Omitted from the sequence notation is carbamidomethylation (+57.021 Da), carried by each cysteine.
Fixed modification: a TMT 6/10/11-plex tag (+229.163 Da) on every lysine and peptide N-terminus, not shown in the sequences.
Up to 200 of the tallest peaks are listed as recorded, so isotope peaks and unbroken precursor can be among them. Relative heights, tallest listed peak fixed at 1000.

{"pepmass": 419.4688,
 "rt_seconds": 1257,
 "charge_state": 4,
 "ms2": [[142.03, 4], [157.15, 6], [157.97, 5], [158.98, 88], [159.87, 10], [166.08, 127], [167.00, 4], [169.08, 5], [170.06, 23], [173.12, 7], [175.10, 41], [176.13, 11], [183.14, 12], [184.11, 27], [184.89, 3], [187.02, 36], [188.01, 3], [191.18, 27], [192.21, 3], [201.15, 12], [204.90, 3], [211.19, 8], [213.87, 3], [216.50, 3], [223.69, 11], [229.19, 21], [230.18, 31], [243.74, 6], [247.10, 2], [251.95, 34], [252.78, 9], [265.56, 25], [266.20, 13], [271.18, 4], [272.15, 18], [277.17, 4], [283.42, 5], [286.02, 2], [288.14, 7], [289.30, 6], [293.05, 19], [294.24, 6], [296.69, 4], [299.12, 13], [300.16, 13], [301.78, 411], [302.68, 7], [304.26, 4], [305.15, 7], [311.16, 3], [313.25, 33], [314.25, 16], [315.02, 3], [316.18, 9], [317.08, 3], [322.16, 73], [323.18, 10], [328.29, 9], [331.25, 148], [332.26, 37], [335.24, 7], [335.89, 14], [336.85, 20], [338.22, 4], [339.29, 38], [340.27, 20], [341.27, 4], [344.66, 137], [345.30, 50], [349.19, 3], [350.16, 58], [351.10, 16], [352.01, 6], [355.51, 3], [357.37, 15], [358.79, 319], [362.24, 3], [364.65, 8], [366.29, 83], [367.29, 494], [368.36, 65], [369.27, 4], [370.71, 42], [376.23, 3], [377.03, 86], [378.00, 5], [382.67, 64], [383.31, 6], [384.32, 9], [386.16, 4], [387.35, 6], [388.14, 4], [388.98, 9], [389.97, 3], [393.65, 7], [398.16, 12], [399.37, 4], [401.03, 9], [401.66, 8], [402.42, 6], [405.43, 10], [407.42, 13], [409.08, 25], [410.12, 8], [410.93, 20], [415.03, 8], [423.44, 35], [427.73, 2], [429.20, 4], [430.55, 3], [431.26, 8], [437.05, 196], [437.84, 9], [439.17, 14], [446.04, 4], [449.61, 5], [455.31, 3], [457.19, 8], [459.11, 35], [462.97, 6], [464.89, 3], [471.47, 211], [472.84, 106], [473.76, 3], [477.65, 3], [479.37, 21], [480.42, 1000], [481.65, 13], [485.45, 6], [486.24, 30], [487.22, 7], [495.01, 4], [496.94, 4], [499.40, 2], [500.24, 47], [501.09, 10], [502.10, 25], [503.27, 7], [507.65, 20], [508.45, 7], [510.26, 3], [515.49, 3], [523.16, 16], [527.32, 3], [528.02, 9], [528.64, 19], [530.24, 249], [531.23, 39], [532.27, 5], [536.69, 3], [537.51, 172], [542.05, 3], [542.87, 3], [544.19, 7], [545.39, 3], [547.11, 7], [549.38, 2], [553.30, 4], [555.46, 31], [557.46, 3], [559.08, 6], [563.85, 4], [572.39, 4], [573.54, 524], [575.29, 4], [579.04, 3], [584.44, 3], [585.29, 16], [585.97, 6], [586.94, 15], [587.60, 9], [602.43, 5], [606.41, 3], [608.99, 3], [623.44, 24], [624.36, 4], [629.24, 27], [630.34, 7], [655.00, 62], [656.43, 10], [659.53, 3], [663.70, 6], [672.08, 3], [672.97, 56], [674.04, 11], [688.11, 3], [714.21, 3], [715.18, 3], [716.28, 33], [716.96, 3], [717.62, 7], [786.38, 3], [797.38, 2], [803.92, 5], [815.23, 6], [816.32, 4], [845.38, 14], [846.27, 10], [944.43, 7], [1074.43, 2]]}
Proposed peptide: HYWEVEVGDRR
How sure: firm
Calculated monoisotopic mass: 1673.8477 Da | Explained intensity: 70% | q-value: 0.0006 | Taxon: Mus musculus | Stretches of unproven order: V7-D9
Fragment assignments:
- immonium W, 158.98
- y(2)^2+, 166.08
- y(1), 175.10
- b(1)^2+, 184.11
- y(5)^2+, 301.78
- y(2)-H2O, 313.25
- y(2), 331.25
- a(1), 339.29
- b(3)^2+, 358.79
- y(6)^2+, 366.29
- b(1), 367.29
- b(1) 13C, 368.36
- b(4)^2+, 423.44
- y(10)^3+, 437.05
- y(8)-H2O^2+, 471.47
- b(5)^2+, 472.84
- y(8)^2+, 480.42
- y(4)-NH3, 486.24
- y(4)-NH3 13C, 487.22
- b(2), 530.24
- b(2) 13C, 531.23
- b(6)^2+, 537.51
- y(9)^2+, 573.54
- y(10)^2+, 655.00
- b(9)^2+, 672.97
- b(3), 716.28

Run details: Species in the dataset: Homo sapiens and Mus musculus. Recorded for this sample: material: sorted blood reticulocytes; method: TMT multiplexed, SPS-MS3 with FAIMS; fraction: BPRP fraction 01. The digestion used trypsin. Precursors were fragmented using CID. Fragment masses are of low resolution, good to about 0.5 m/z.